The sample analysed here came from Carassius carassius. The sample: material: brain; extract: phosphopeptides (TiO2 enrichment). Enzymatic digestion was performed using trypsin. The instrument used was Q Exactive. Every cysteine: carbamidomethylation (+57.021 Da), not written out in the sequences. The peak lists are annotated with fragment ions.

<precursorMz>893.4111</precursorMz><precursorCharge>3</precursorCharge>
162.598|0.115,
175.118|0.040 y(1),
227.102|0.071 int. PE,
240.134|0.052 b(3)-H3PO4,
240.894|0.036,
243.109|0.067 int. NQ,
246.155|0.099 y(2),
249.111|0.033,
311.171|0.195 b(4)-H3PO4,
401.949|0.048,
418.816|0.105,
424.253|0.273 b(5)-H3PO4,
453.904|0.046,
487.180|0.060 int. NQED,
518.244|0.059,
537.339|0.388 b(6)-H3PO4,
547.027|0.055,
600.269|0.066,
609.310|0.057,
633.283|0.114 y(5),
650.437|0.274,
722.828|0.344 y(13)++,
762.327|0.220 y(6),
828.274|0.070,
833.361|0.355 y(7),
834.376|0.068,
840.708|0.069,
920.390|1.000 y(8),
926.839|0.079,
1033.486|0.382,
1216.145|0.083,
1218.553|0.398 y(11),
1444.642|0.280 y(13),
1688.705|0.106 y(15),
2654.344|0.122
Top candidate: GIS(ph)ALLLNQEDPEGQLSAEEEEAR [0.99]
PTMs: phosphorylation on S3 | Theoretical neutral mass: 2677.2120 Da | Residues the ladder does not order: G1-Q9, E10-D11, P12-E13, G14-L16